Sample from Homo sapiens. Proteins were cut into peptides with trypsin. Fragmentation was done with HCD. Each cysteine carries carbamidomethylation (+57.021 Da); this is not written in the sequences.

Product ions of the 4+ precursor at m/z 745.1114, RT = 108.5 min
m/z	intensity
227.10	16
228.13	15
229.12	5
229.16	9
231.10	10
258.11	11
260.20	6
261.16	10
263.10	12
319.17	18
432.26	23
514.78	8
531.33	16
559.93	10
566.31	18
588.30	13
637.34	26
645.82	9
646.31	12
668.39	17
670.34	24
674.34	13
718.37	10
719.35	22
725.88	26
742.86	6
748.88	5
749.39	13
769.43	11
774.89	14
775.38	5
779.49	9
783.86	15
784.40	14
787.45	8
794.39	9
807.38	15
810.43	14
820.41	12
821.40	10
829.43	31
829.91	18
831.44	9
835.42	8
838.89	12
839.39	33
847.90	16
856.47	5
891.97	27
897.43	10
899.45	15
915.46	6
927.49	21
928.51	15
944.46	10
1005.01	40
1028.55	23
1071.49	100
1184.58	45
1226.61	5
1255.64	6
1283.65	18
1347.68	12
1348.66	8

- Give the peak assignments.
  [(319.17, "y3"), (432.26, "y4"), (531.33, "y5"), (668.39, "y6"), (769.43, "y7"), (927.49, "y9"), (1028.55, "y10"), (514.78, "y10++"), (588.30, "y11++"), (645.82, "y12++"), (719.35, "y13++"), (783.86, "y14++"), (847.90, "y15++"), (897.43, "y16++"), (566.31, "b4"), (637.34, "b5"), (899.45, "b7"), (1071.49, "b9"), (1184.58, "b10"), (1283.65, "b11"), (1226.61, "y12-CH4SO"), (838.89, "y15-H2O++"), (839.39, "y15-NH3++"), (228.13, "VQ internal"), (229.12, "DL internal"), (258.11, "QE internal"), (263.10, "FD internal"), (646.31, "y12++ M+1")]

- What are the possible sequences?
  RYFVAFDGDLVQEFDM(ox)TSATHVLGSR
Probability correct: 0.99

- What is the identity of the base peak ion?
  m/z 1071.49, ion b9, the first 9 residues (RYFVAFDGD), charge 1+.

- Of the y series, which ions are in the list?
  y3, y4, y5, y6, y7, y9, y10, y11, y12, y13, y14, y15 and y16.

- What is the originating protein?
  DNA ligase 3 (LIG3, P49916), residues 957 to 982.

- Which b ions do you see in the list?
  b4, b5, b7, b9, b10 and b11.